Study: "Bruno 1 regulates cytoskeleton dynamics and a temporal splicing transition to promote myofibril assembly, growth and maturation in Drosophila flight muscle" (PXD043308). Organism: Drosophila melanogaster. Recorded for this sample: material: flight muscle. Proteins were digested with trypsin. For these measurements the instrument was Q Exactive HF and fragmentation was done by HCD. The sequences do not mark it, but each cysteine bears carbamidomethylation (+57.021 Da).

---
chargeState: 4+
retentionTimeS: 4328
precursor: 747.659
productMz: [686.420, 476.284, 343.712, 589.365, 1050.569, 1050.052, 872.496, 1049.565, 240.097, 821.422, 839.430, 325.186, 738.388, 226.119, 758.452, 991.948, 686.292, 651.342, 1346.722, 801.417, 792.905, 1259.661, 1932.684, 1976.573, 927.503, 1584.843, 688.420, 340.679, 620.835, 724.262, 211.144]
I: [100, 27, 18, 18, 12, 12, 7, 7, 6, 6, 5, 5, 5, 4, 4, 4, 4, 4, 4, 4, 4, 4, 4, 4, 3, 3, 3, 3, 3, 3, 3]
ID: LPQVYHTPVVDVVHGPLYTWPISTIR 0.90
Modified residues: none
Molecular formula: C142H215N35O36
Intensity explained: 77%
Backbone bonds with an ion: 10 of 25
Precursor neutral mass: 2986.607 Da
Stretches of unproven order: L1-P2, Q3-H6, P8-V10, D11-H14, P16-T19, S23-R26
Fragment matches: 476.284 y4, 589.365 y5, 686.420 y6, 343.712 y6++, 872.496 y7, 1346.722 y11, 927.503 y16++, 211.144 b2, 738.388 b6, 839.430 b7, 1584.843 b14, 821.422 b7-H2O, 1049.565 b19-H2O++, 1050.052 b19-NH3++, 226.119 int. PQ, 325.186 int. PQV